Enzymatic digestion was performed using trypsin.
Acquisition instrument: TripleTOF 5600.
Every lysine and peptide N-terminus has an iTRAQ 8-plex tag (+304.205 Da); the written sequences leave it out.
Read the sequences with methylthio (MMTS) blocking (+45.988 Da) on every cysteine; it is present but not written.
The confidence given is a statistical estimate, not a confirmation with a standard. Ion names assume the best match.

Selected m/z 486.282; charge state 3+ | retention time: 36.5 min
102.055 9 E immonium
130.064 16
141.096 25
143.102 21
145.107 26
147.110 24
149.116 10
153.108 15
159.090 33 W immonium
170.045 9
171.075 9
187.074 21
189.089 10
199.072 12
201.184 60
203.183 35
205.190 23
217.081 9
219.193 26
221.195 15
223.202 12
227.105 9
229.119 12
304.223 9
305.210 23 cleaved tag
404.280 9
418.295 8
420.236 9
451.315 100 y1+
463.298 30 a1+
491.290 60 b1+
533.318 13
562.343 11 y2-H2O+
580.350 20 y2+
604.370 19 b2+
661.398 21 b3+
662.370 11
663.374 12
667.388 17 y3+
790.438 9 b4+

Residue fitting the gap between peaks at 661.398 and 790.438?
Gap: 129.040 | Match: glutamate (E) | Residue mass: 129.043

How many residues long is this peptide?
7 residues in total.

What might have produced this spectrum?
* WLGESEK | 0.99

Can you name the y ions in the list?
y1, y2 and y3.

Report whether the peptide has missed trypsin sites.
There are none.